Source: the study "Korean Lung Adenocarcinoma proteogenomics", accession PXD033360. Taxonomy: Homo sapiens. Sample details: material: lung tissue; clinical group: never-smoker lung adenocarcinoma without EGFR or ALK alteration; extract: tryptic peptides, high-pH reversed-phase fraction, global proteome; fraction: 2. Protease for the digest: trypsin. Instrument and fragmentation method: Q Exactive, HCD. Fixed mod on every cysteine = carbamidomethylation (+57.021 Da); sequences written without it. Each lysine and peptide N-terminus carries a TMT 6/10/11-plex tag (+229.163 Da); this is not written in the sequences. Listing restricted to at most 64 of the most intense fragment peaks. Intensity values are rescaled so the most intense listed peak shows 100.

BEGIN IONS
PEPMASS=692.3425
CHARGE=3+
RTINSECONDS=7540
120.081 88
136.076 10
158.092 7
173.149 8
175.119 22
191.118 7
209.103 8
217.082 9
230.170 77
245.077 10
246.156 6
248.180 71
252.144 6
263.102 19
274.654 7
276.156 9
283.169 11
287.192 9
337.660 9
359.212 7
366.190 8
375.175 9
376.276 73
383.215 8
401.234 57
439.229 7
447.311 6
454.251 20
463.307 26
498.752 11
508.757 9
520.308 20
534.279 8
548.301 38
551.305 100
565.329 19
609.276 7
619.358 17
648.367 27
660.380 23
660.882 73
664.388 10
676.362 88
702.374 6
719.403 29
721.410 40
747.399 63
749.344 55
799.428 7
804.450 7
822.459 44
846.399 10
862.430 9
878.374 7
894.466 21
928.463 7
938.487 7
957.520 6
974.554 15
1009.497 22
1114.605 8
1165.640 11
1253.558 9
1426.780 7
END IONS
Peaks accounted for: 175.119 = y1 +R | 246.156 = y2 +A | 383.215 = y3 +H | 454.251 = y4 +A | 551.305 = y5 +P | 276.156 = y5(2+) | 664.388 = y6 +L | 721.410 = y7 +G | 822.459 = y8 +T | 287.192 = b1 +G | 401.234 = b2 +N | 548.301 = b3 +F | 676.362 = b4 +Q | 747.399 = b5 +A | 894.466 = b6 +F | 1009.497 = b7 +D | 1253.558 = b9 +ED | 158.092 = y1-17 | 366.190 = y3-17 | 534.279 = y5-17 | 804.450 = y8-18 | 520.308 = a3 | 648.367 = a4 | 719.403 = a5 | 209.103 = internal AH | 217.082 = internal DT | 245.077 = internal DE | 263.102 = internal FD | 120.081 = immonium F | 230.170 = whole tag
Hits:
  GNFQAFDEDTGLPAHAR - 0.99
PTMs: only the fixed ones
Molecular formula: C88[13C]4H136N25[15N]O29
Backbone bonds with an ion: 15 of 16
Protein: Desmoglein-2 (DSG2, Q14126)
Location: 411-427
Measured neutral mass: 2074.006 Da
Termini: one end was not made by the enzyme
Order not fixed by the main ion series: E8-D9